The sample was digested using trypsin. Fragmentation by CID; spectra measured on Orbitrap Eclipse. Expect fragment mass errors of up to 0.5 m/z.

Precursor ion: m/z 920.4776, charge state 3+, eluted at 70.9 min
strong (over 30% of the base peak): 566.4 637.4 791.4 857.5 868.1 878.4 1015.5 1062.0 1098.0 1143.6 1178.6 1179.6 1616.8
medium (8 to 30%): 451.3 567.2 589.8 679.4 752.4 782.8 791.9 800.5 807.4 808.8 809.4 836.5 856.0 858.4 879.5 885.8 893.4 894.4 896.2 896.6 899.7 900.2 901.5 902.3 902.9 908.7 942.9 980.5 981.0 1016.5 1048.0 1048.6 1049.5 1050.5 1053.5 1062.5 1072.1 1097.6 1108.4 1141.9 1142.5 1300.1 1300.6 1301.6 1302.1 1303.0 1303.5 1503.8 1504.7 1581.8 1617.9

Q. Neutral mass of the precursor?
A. Taking the proton mass 1.00728 off the m/z and then multiplying by 3 gives 2758.411 Da.

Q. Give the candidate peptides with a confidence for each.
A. [TMTpro]-NM[Oxidation]IQAGNEPDLLQTGGYADK[TMTpro]
Confidence: confident, 99%

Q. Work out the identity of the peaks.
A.
451.3: y1
566.4: y2
567.2: y2 13C
637.4: y3
679.4: b3
752.4: b11^2
791.4: y12^2
800.5: y4
807.4: b4
808.8: b12^2
856.0: y13^2
857.5: y5
858.4: y5 13C
878.4: b5
879.5: b5 13C
980.5: b16^2
1015.5: y7
1016.5: y7 13C
1049.5: b7
1050.5: b7 13C
1062.0: b17^2
1097.6: y18^2 or b18^2
1143.6: y8
1178.6: b8
1179.6: b8 13C
1503.8: b11
1504.7: b11 13C
1581.8: y12
1616.8: b12
1617.9: b12 13C

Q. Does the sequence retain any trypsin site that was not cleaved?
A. There are none.

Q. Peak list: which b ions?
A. b3, b4, b5, b7, b8, b11, b12, b16 and b17.

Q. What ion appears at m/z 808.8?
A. m/z 808.8 represents b12^2, namely the first 12 residues (NMIQAGNEPDLL), charge 2+.